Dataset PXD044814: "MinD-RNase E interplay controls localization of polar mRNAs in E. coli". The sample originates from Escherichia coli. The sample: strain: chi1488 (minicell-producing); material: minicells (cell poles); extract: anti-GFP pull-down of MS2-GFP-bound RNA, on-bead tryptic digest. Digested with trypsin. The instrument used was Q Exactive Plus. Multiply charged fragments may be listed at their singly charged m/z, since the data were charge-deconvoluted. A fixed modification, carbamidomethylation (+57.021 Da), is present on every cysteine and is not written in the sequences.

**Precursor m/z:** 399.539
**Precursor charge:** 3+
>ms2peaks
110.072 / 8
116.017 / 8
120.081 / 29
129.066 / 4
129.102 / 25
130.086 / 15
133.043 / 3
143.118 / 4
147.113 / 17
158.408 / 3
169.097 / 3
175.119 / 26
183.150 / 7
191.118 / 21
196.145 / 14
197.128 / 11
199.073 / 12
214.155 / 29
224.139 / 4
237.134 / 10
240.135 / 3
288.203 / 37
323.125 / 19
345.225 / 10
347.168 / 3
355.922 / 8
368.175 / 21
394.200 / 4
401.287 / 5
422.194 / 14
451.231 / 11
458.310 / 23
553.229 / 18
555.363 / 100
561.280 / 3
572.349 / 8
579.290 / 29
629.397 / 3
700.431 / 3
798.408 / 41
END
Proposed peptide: VHMPCNGILR, 0.99
Mods: only the fixed ones
Explained intensity: 23%
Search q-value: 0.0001
Organism: Escherichia coli
Neutral mass: 1195.595 Da
Order not fixed by the main ion series: V1-H2, P4-C5
Explained peaks: 110.072 [imm H] | 133.043 [imm C(cam)] | 175.119 [y_1] | 237.134 [b_2] | 288.203 [y_2] | 368.175 [b_3] | 401.287 [y_3] | 458.310 [y_4] | 572.349 [y_5]